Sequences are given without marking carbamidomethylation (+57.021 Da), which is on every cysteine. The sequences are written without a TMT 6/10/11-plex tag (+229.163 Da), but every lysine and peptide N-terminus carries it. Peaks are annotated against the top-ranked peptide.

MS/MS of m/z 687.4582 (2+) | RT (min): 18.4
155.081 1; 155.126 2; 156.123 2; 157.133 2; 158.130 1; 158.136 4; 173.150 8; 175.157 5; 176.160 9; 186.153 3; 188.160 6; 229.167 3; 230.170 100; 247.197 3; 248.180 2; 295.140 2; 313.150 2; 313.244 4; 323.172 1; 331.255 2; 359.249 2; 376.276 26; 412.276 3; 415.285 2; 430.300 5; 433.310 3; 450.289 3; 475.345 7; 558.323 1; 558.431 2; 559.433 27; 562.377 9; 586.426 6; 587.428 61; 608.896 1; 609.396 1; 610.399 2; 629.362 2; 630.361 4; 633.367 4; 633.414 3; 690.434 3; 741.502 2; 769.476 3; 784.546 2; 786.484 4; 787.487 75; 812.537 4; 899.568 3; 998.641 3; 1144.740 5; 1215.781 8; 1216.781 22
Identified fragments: 376.276 = y1 +K; 475.345 = y2 +V; 562.377 = y3 +S; 633.414 = y4 +A; 690.434 = y5 +G; 787.487 = y6 +P; 587.428 = b1 +K; 741.502 = b3 +PG; 812.537 = b4 +A; 899.568 = b5 +S; 450.289 = b5++; 998.641 = b6 +V; 359.249 = y1-NH3; 769.476 = y6-H2O; 559.433 = a1; 784.546 = a4; 155.081 = PG internal; 313.150 = PGAS internal; 230.170 = whole tag
Proposed peptide: KPGASVK, near certain, 99%
Molecular formula: C54[13C]12H115N12[15N]3O15
Calculated mass: 1372.9011 Da
Precursor mass error: +0.6 ppm
Explained intensity: 71%
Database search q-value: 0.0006
Precursor neutral mass: 1372.902 Da

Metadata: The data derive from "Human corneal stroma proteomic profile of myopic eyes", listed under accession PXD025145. The sample analysed here came from Homo sapiens. Sample details: run type: fraction series; material: corneal stroma tissue (surgical lenticule); clinical group: myopia; tmt channels: low myopia (3 pools) and high myopia (3 pools); fraction: fraction 14. Digestion enzyme: trypsin. Spectra were recorded on Q Exactive using HCD fragmentation.